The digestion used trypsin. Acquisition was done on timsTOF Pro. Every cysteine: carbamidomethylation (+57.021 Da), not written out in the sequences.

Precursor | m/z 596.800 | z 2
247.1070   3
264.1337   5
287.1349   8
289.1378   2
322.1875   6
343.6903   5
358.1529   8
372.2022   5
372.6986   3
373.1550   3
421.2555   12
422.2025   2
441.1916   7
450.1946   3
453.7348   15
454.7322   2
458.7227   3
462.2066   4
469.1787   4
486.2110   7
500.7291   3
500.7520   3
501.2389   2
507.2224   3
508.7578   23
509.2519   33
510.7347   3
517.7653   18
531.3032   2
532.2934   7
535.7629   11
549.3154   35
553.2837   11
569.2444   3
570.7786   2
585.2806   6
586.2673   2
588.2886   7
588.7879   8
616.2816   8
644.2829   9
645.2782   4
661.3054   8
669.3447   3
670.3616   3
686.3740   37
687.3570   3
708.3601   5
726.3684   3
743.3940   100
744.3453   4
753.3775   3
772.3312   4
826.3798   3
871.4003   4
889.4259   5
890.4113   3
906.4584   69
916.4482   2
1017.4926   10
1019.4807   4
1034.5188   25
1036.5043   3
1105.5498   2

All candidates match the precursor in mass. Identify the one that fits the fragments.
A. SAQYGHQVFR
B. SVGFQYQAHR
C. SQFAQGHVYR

A, that is, SAQYGHQVFR. Looking at matched b and y ions, we get 19 for A, 2 for B and 2 for C.

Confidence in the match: very strong, 99%
Ion assignments: {"y6": 743.3940, "y7": 906.4584, "y5": 686.3740, "y4": 549.3154, "y8-NH3++": 509.2519, "y8": 1034.5188, "y8++": 517.7653, "y7++": 453.7348, "y3": 421.2555, "y9++": 553.2837, "y8-NH3": 1017.4926, "b6": 644.2829, "b3": 287.1349, "a6": 616.2816, "int. YGH": 358.1529, "parent-NH3++ 13C": 588.7879, "parent-NH3++": 588.2886, "y4-NH3": 532.2934, "int. QYGH": 486.2110, "y2": 322.1875, "y5++": 343.6903, "y7-NH3": 889.4259, "y6++": 372.2022, "a7": 744.3453, "b7": 772.3312, "b8": 871.4003, "y6-NH3": 726.3684, "b4": 450.1946, "y5-NH3": 669.3447, "b9-H2O++": 500.7291, "b5": 507.2224, "y9": 1105.5498, "y4-H2O": 531.3032, "a4": 422.2025}